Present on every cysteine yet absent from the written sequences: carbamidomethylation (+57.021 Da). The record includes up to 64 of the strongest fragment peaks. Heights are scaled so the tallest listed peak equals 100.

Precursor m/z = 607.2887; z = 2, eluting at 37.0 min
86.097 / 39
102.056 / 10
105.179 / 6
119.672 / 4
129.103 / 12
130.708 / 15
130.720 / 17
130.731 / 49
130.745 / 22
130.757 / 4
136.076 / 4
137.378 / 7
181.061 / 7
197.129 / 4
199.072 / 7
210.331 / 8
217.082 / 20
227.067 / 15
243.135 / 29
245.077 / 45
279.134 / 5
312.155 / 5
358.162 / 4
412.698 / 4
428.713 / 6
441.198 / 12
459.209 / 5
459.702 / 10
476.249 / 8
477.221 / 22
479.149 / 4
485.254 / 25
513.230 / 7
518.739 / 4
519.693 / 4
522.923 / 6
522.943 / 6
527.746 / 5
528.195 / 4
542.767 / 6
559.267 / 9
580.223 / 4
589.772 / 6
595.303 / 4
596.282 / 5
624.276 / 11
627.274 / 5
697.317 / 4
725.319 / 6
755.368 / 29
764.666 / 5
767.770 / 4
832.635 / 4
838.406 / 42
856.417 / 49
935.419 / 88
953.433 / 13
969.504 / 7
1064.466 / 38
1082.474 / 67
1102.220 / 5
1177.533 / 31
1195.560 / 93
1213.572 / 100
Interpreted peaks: 1213.572: p, 935.419: b8-18, 1082.474: b9, 856.417: y7, 245.077: b2, 838.406: b7, 86.097: imm(L/I), 1064.466: b9-18, 755.368: y6, 243.135: y2-18, 485.254: y8^2+, 477.221: b8^2+, 217.082: a2, 227.067: b2-18, 953.433: b8, 441.198: b4-18, 102.056: a1, 476.249: y8-18^2+, 969.504: y8, 513.230: y4, 428.713: y7^2+, 542.767: y9^2+, 459.209: b4, 627.274: y5, 358.162: b3
Peptide matches:
1) EDLTKNHDEL: 0.99
Molecular formula: C50H80N14O21
Theoretical neutral mass: 1212.5622 Da
Backbone bonds with an ion: 9 of 9
Taxon: Homo sapiens

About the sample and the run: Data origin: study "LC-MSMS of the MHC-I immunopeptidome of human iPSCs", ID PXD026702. The sample was taken from Homo sapiens. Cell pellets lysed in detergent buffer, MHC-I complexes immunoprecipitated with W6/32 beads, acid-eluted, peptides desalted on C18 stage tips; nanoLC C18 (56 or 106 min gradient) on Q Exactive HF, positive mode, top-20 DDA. Sample details: strain: Fibro-iPSC; material: cells; treatment: untreated; extract: MHC class I immunoprecipitation (W6/32). Enzyme: none (no digestion step). The measurements were made on Q Exactive HF.